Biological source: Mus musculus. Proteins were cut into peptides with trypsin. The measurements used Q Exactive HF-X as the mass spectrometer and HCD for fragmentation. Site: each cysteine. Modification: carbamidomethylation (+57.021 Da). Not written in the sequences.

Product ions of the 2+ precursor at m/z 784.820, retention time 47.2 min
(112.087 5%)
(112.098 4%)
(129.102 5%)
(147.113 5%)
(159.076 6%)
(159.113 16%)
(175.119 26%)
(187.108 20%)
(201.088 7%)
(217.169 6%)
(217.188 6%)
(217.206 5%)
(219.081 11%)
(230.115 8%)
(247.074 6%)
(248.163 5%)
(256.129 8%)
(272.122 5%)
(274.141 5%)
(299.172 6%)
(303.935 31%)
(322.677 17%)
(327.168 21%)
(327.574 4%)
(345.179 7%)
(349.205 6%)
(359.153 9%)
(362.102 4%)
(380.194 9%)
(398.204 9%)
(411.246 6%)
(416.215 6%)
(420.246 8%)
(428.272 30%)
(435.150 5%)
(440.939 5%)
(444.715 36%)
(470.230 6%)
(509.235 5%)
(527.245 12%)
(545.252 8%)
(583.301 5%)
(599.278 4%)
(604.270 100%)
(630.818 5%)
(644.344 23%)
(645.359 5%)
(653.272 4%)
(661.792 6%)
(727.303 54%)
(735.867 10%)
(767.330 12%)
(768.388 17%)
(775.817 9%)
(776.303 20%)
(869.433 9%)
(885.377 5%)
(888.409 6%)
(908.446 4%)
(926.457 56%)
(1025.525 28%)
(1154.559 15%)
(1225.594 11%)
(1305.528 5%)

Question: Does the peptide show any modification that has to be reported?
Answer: No, there is none to report.

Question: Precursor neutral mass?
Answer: That works out to 1567.625 Da: (m/z − 1.00728) × 2.

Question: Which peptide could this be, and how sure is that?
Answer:
  DMDGFDEDSEPRR - 99%

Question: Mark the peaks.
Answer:
- y1, 175.119
- y3, 428.272
- y5, 644.344
- y6++, 380.194
- y7, 888.409
- y7++, 444.715
- y10++, 604.270
- y11++, 661.792
- y12++, 727.303
- b2, 247.074
- b3, 362.102
- y3-NH3, 411.246
- y11-NH3, 1305.528
- y11-NH3++, 653.272
- a2, 219.081
- precursor-H2O++, 775.817
- precursor-NH3++, 776.303
- internal-DGFD, 435.150
- imm R-NH3, 112.087

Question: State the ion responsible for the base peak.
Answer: The annotation at m/z 604.270 is y10++, which stands for the last 10 residues (GFDEDSEPRR), charge 2+.

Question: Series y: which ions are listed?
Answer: y1, y3, y5, y6, y7, y10, y11 and y12.

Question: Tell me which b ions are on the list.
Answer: b2 and b3.